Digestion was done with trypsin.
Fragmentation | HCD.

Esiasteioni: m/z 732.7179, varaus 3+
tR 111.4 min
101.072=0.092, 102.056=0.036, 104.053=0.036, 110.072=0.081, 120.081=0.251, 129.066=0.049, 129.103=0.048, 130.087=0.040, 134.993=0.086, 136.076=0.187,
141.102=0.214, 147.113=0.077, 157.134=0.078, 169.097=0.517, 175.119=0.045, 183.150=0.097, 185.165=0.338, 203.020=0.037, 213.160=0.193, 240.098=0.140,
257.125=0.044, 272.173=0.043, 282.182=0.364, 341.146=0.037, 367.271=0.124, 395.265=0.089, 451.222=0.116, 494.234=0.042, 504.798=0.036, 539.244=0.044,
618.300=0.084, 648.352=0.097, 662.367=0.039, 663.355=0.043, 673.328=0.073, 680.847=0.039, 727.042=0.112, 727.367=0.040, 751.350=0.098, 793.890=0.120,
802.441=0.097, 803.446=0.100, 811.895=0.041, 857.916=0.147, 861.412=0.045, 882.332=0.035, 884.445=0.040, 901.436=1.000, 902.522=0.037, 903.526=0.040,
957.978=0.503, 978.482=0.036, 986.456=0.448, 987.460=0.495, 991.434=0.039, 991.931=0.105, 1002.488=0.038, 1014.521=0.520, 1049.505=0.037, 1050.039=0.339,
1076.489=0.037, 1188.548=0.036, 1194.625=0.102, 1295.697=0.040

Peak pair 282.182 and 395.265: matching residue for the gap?
Difference 113.083, in line with leucine or isoleucine (L/I) (residue mass 113.084).

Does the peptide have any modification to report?
Yes, the peptide carries carbamidomethylation on C15.

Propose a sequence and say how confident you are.
1. PALISQLERGETPWC(cam)SVPR | confident, 99%

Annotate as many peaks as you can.
Q immonium (101.072); E immonium (102.056); a2 (141.102); b2 (169.097); y1 (175.119); y2 (272.173); b3 (282.182); a4 (367.271); b4 (395.265); y7++ (451.222); b9++ (504.798); y5 (618.300); b12++ (648.352); precursor-NH3+++ (727.042); y13++ (793.890); y14++ (857.916); y7 (901.436); y16++ (957.978); y8 (1002.488); y17++ (1014.521); y18++ (1050.039); y10 (1188.548); b12 (1295.697)

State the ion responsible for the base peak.
That peak, m/z 901.436, is y7: the last 7 residues (PWCSVPR), charge 1+.

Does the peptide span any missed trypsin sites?
1 altogether: after R9.

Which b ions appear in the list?
b2, b3, b4, b9 and b12.